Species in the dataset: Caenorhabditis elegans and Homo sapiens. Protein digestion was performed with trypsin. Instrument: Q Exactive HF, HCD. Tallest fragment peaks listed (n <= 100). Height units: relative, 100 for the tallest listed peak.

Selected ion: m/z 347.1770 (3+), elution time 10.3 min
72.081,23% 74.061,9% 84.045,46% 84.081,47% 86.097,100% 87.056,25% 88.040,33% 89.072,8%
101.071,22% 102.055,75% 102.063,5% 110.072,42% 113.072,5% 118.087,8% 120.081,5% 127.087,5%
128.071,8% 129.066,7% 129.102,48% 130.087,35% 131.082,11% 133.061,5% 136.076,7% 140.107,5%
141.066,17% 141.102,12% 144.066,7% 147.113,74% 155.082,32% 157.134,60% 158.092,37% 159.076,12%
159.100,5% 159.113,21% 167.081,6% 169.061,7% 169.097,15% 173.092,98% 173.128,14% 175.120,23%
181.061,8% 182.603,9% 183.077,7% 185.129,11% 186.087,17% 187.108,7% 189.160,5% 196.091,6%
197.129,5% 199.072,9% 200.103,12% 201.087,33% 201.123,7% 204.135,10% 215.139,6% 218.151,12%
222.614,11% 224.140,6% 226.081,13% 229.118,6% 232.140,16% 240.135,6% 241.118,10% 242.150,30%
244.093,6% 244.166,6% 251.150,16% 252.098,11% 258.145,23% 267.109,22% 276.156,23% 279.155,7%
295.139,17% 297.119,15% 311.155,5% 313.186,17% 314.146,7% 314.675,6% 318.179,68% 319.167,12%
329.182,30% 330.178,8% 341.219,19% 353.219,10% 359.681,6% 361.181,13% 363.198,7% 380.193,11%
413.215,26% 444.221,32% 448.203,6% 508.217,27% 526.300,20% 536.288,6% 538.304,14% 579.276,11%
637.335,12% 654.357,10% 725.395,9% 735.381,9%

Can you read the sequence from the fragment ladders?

Precursor (3+) at m/z 347.1770: neutral mass 1038.509 Da.

Start at 19.018 (water plus a proton) and follow the y series from the C-terminus:
y1 147.113: +128.095 = K
y2 276.156: +129.043 = E
y3 413.215: +137.059 = H
y4 526.300: +113.085 = L/I
y5 654.357: +128.057 = Q
y6 725.395: +71.038 = A
Spacing between the final y ion and MH+: 314.12 = a gap consistent with Q + W

That gives {314.12}AQLHEK; these steps do not settle the rest. Mass does not tell L from I, so L stands for either.

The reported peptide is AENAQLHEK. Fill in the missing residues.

Gap 314.12 -> AEN (314.123)
The whole peptide comes to 1038.509 Da, against 1038.509 measured.

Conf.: very high, 99%
Fragment ions: 147.11 = y(1)+; 74.06 = y(1)++; 276.16 = y(2)+; 413.22 = y(3)+; 526.30 = y(4)+; 654.36 = y(5)+; 725.40 = y(6)+; 363.20 = y(6)++; 201.09 = b(2)+; 129.10 = y(1)-H2O+; 130.09 = y(1)-NH3+; 258.15 = y(2)-H2O+; 637.34 = y(5)-NH3+; 319.17 = y(5)-NH3++; 183.08 = b(2)-H2O+; 297.12 = b(3)-H2O+; 173.09 = a(2)+; 313.19 = AQL internal; 314.15 = NAQ internal; 380.19 = LHE internal; 84.05 = immonium E-H2O; 84.08 = immonium K-NH3; 86.10 = immonium L/I; 87.06 = immonium N; 101.07 = immonium Q; 102.06 = immonium E; 110.07 = immonium H